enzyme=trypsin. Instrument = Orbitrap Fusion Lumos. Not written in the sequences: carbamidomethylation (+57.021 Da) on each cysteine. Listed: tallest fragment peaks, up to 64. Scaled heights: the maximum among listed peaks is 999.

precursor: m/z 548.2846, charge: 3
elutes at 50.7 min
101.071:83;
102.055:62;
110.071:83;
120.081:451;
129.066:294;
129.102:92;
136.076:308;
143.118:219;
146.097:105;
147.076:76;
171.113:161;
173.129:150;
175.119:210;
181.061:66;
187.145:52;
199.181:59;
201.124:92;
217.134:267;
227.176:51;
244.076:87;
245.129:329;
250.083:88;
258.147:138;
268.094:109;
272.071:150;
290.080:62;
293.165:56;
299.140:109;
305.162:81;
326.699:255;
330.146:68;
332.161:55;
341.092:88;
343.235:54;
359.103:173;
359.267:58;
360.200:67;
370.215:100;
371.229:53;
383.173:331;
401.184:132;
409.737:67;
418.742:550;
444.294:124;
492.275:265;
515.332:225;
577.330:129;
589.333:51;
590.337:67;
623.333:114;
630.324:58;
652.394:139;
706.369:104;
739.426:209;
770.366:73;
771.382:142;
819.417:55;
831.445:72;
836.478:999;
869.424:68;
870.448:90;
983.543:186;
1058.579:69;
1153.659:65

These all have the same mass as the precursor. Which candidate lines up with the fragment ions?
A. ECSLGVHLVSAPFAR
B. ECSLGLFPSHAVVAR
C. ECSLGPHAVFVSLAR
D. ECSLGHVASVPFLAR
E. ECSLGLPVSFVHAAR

ECSLGLFPSHAVVAR, choice B. How many b and y ions match? 4 for A, 14 for B, 4 for C, 4 for D and 6 for E.

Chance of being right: 99%
Identified fragments: y1 (175.119), y4 (444.294), y5 (515.332), y6 (652.394), y6^2 (326.699), y7 (739.426), y7^2 (370.215), y8 (836.478), y8^2 (418.742), y9 (983.543), y9^2 (492.275), y11 (1153.659), y11^2 (577.330), b2 (290.080), y8-18^2 (409.737), b2-18 (272.071), b3-18 (359.103), a1 (102.055), LG-28 internal (143.118), LG internal (171.113), SL-28 internal (173.129), SL internal (201.124), FP-28 internal (217.134), FP internal (245.129), SLG internal (258.147), FPS internal (332.161), SLGL internal (371.229), imm(H) (110.071), imm(F) (120.081)